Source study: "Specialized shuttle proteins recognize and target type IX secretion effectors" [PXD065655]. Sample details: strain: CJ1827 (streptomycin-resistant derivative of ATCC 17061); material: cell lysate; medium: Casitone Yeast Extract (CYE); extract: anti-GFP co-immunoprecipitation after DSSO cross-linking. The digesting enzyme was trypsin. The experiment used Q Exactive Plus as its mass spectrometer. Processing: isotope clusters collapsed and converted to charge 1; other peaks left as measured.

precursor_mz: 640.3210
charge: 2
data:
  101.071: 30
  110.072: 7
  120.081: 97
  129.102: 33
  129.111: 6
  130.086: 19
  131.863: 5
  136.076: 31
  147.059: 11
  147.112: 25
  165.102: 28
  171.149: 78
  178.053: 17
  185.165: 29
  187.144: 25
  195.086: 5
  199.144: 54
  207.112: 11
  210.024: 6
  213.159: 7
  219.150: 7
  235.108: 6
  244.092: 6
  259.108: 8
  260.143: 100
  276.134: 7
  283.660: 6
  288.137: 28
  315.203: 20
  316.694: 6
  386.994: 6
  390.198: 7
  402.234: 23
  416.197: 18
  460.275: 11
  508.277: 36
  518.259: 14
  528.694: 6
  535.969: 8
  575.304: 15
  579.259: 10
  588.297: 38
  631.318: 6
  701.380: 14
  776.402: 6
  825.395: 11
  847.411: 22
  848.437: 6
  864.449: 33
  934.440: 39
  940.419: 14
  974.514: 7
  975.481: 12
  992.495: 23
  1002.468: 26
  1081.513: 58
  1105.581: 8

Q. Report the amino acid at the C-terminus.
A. Lysine, symbol K.

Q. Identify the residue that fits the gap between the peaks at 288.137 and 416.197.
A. The two peaks differ by 128.060; this matches glutamine (Q), residue mass 128.059.

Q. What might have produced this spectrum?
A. [+43.0058]-MLQYIGESPAK
Match confidence: strong

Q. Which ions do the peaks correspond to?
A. 260.143 (a2), 588.297 (y6), 864.449 (y8), 129.102 (y1-18), 136.076 (immonium Y), 101.071 (immonium Q), 288.137 (b2), 147.112 (y1), 402.234 (y4), 992.495 (y9), 847.411 (y8-17), 315.203 (y3), 130.086 (y1-17), 416.197 (b3), 701.380 (y7), 975.481 (y9-17), 147.059 (a1), 579.259 (b4), 1105.581 (y10), 631.318 (prec-18^2)